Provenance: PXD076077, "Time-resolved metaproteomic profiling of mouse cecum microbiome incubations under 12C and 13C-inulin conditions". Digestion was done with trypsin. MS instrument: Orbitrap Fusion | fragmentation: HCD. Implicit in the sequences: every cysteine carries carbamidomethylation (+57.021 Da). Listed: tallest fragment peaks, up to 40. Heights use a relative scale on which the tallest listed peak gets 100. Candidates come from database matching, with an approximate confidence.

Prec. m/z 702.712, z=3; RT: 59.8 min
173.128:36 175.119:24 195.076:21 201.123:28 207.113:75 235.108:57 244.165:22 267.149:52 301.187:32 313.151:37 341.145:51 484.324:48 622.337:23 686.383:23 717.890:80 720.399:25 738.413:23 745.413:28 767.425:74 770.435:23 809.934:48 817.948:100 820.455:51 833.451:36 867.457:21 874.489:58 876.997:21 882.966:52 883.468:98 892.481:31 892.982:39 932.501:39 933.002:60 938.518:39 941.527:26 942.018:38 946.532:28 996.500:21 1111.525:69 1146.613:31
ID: ETGALTVGVVTRPFTFEGPK
Probability correct: 90%
Formula: C96H152N24O29 | Matched intensity: 27% | Cleavages seen: 7 of 19 | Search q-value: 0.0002 | Measured neutral mass: 2105.114 Da | Order not fixed by the main ion series: E1-T2, G3-A4, G8-E17, P19-K20
Peak identities:
244.165  y2
301.187  y3
341.145  b4-H2O
717.890  y13++
767.425  y14++
817.948  y15++
874.489  y16++
938.518  y18++